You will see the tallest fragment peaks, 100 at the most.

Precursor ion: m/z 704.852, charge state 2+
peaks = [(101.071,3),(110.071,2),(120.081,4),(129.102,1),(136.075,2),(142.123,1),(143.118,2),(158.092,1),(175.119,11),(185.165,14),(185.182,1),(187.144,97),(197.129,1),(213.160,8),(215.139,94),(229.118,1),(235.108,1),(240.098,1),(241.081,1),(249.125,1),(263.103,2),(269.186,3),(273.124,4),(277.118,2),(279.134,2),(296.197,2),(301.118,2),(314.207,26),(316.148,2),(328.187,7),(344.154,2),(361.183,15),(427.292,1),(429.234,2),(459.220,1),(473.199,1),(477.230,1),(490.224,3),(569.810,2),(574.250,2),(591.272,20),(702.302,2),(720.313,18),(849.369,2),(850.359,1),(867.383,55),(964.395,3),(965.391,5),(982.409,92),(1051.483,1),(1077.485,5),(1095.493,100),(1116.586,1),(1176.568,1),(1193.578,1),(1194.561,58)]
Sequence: TLVLDFETEGER 99%
Modifications: none; Molecular formula: C61H97N15O23; Intensity explained: 94%; Precursor neutral mass: 1407.689 Da; Order not shown by the fragments: T1-L2, G10-E11
Fragment annotation: 1095.493 -> y9+, 187.144 -> a2+, 215.139 -> b2+, 982.409 -> y8+, 1194.561 -> y10+, 867.383 -> y7+, 314.207 -> b3+, 591.272 -> y5+, 720.313 -> y6+, 361.183 -> y3+, 185.165 -> int(LV-CO), 175.119 -> y1+, 213.160 -> int(LV), 328.187 -> int(VLD), 1077.485 -> y9-H2O+, 965.391 -> y8-NH3+, 120.081 -> Imm-F, 964.395 -> y8-H2O+, 490.224 -> y4+, 277.118 -> int(FE), 574.250 -> y5-NH3+, 296.197 -> b3-H2O+, 263.103 -> int(DF), 344.154 -> y3-NH3+, 702.302 -> y6-H2O+, 849.369 -> y7-H2O+, 850.359 -> y7-NH3+, 427.292 -> b4+, 473.199 -> y4-NH3+, 229.118 -> int(LD), 197.129 -> b2-H2O+, 158.092 -> y1-NH3+, 235.108 -> int(DF-CO), 249.125 -> int(FE-CO)

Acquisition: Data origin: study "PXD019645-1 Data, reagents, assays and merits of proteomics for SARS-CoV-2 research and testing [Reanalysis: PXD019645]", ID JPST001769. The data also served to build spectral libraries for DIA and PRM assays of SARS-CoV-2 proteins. Proteins were cut into peptides with trypsin. MS/MS acquired on Orbitrap Fusion Lumos.